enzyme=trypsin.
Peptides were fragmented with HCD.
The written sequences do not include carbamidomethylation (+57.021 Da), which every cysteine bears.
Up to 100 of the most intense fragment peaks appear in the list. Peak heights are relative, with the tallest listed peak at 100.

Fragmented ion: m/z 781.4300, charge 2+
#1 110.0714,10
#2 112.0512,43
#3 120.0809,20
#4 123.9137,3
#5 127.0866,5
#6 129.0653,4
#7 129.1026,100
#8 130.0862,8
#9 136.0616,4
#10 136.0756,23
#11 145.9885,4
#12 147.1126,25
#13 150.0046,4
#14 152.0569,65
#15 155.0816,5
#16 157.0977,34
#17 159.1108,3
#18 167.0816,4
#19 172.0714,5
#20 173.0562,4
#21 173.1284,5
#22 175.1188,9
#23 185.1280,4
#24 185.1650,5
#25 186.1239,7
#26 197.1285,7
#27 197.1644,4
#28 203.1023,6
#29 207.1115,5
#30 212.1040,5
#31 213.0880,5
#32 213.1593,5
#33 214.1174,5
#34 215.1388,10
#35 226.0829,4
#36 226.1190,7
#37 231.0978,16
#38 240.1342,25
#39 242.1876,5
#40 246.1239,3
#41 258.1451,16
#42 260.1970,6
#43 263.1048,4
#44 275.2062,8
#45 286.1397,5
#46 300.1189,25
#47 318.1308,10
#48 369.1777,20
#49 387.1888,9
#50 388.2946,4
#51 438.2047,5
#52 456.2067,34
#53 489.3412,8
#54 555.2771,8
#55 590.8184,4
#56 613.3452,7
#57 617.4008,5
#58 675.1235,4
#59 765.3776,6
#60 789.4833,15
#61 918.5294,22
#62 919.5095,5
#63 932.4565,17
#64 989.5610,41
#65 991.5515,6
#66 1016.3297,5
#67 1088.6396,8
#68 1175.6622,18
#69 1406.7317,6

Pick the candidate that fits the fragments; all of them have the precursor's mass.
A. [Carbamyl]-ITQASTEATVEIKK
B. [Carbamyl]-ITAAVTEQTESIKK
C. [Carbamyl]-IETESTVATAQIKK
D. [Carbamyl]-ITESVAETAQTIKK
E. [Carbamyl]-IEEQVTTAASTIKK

[Carbamyl]-ITESVAETAQTIKK (D). Matched b and y fragment ions: 5 for A, 5 for B, 7 for C, 13 for D and 6 for E.

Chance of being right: 90%
Ion assignments: 147.1126 [y1], 275.2062 [y2], 388.2946 [y3], 489.3412 [y4], 617.4008 [y5], 789.4833 [y7], 918.5294 [y8], 989.5610 [y9], 1088.6396 [y10], 1175.6622 [y11], 157.0977 [b1], 258.1451 [b2], 387.1888 [b3], 130.0862 [y1-NH3], 240.1342 [b2-H2O], 369.1777 [b3-H2O], 456.2067 [b4-H2O], 555.2771 [b5-H2O], 129.1026 [a1], 197.1285 [int(TI-H2O)], 203.1023 [int(TE-CO)], 213.0880 [int(TE-H2O)], 215.1388 [int(TI)], 231.0978 [int(TE)], 242.1876 [int(IK)], 300.1189 [int(TES-H2O)], 318.1308 [int(TES)]